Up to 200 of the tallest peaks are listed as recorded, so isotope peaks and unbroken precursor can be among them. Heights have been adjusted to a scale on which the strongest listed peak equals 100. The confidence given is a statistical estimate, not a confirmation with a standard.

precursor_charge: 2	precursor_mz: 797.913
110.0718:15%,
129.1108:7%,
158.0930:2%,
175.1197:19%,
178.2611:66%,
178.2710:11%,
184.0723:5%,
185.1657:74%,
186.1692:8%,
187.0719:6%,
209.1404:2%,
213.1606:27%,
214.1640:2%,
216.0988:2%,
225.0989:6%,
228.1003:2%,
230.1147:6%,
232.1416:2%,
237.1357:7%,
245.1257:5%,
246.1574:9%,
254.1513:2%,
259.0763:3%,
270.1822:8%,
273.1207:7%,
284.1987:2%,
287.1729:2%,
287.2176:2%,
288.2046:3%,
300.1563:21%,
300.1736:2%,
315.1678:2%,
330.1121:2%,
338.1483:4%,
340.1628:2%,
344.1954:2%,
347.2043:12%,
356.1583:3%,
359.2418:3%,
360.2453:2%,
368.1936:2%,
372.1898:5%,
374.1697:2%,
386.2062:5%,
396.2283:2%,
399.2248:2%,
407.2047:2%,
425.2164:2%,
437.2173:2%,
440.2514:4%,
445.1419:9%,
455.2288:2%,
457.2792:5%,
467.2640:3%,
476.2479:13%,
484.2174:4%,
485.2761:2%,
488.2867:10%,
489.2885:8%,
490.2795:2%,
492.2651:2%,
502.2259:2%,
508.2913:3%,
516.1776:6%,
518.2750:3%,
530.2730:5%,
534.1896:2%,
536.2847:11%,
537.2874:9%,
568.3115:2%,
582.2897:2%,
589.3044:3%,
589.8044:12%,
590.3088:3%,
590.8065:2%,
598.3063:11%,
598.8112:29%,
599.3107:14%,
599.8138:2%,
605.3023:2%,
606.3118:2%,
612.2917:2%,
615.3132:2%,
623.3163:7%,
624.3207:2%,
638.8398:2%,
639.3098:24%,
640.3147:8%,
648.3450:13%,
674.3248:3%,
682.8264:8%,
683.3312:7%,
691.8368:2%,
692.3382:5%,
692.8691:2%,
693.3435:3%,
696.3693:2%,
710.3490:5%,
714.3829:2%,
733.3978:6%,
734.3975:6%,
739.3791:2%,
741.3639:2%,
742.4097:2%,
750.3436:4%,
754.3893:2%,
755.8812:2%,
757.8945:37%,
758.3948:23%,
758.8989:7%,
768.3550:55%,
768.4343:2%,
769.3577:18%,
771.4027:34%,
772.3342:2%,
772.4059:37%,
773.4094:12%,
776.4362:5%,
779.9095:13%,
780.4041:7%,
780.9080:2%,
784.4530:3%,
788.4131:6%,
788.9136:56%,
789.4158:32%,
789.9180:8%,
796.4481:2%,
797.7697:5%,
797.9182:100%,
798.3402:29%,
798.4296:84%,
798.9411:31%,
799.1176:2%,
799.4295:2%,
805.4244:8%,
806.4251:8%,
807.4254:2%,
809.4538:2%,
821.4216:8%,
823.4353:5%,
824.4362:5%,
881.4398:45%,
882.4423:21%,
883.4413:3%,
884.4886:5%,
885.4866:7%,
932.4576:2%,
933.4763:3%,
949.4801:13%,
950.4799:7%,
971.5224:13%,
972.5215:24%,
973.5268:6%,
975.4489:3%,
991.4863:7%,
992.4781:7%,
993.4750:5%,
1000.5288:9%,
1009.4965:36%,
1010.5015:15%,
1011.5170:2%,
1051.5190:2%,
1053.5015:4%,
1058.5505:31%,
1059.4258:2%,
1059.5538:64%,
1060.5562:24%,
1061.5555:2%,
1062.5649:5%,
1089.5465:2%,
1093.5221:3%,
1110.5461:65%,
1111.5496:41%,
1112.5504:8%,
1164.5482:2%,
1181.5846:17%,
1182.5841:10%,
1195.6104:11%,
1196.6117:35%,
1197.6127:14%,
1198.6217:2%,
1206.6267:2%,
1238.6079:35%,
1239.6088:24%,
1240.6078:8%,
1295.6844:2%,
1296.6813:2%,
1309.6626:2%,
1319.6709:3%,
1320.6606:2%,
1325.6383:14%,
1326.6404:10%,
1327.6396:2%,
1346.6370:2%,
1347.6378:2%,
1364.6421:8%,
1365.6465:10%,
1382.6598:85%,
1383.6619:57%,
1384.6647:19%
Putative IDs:
1. LVGSGATQIEYETAR 0.99
Elemental formula: C68H111N19O25
From protein: Probable protein secretion protein, HlyD family (RHE_CH03411, Q2K4R8)
Protein positions: 135-149
Taxon: Rhizobium etli
Assigned peaks: y1-17 at 158.0930, y1 at 175.1197, a2 at 185.1657, a2 iso1 at 186.1692, b2 at 213.1606, b2 iso1 at 214.1640, int. SGA at 216.0988, int. TQ at 230.1147, y2 at 246.1574, b3 at 270.1822, int. GSGA at 273.1207, y3 at 347.2043, b5-18 at 396.2283, a6 at 457.2792, b6-18 at 467.2640, y4 at 476.2479, b6 at 485.2761, b7-18 at 568.3115, y10-18(2+) at 582.2897, y5 at 639.3098, y5 iso1 at 640.3147, y13-18(2+) at 682.8264, y13-18(2+) iso1 at 683.3312, y13(2+) at 691.8368, b8-18 at 696.3693, b8 at 714.3829, y14(2+) at 741.3639, y6-18 at 750.3436, y6 at 768.3550, y6 iso1 at 769.3577, b9-18 at 809.4538, y7 at 881.4398, y7 iso1 at 882.4423, y7 iso2 at 883.4413, y8-18 at 991.4863, y8-17 at 992.4781, y8-17 iso1 at 993.4750, y8 at 1009.4965, y8 iso1 at 1010.5015, y9-17 at 1093.5221, y9 at 1110.5461, y9 iso1 at 1111.5496, y9 iso2 at 1112.5504, y10-17 at 1164.5482, y10 at 1181.5846, y10 iso1 at 1182.5841, y11 at 1238.6079, y11 iso1 at 1239.6088, y11 iso2 at 1240.6078, y12 at 1325.6383, y12 iso1 at 1326.6404, y12 iso2 at 1327.6396, y13-18 at 1364.6421, y13-18 iso1 at 1365.6465, y13 at 1382.6598, y13 iso1 at 1383.6619, y13 iso2 at 1384.6647
Probable co-eluting peptide: EGIVHSSIPADELAR (2+), giving b2 at 187.0719, b3 at 300.1563, y3 at 359.2418, b4 at 399.2248, y4 at 488.2867, b5 at 536.2847, b6 at 623.3163, b7 at 710.3490, y7 at 771.4027, b8 at 823.4353, y8 at 884.4886, y9 at 971.5224, y10 at 1058.5505, y11 at 1195.6104

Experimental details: The sample comes from Rhizobium etli CFN 42. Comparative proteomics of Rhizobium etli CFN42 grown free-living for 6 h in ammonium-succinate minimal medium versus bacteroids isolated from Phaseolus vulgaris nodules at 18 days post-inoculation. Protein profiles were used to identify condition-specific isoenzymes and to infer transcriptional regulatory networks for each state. Sample conditions: strain: CFN42; material: bacteroids from root nodules; setting: symbiosis with Phaseolus vulgaris; time: 18 days post-inoculation. The protease used was trypsin. MS/MS on LTQ, fragmentation by HCD.